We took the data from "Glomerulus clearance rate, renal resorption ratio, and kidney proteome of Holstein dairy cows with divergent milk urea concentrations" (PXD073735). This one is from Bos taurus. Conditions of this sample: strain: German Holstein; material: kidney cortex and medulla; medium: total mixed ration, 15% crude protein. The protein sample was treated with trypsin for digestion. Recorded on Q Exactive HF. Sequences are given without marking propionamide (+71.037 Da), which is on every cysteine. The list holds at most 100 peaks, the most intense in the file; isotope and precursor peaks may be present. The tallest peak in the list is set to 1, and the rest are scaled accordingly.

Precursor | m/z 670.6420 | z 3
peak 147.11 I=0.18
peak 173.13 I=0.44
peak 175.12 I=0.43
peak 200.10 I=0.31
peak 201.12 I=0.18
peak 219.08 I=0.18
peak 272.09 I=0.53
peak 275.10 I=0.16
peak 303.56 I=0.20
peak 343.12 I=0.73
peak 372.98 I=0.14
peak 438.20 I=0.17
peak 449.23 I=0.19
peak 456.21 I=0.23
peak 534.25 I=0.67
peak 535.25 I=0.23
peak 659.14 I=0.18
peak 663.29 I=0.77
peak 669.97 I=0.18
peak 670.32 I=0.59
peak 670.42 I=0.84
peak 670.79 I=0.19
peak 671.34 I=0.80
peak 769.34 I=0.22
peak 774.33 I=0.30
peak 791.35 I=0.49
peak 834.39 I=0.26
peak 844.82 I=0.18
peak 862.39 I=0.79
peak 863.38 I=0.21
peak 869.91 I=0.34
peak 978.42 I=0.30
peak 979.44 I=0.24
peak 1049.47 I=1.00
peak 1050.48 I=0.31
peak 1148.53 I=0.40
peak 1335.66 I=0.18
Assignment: [Formyl]-NEAIQAAHDAVAQEGQCR (85%)
Modified residues: formylation on the N-terminus
Formula: C80H128N28O31S
Calculated monoisotopic mass: 2008.9021 Da
Mass error: +1.0 ppm
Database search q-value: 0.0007
Precursor neutral mass: 2008.904 Da
Peak labels: 1049.47 b10, 862.39 y7, 663.29 y5, 343.12 b3, 534.25 y4, 272.09 b2, 791.35 y6, 175.12 y1, 1148.53 b11, 869.91 y16²⁺, 1050.48 b10 isotope, 200.10 internal-QA, 774.33 y6-NH3, 978.42 b9, 834.39 y15²⁺, 535.25 y4 isotope, 456.21 b4, 769.34 y14-NH3²⁺, 438.20 b4-H2O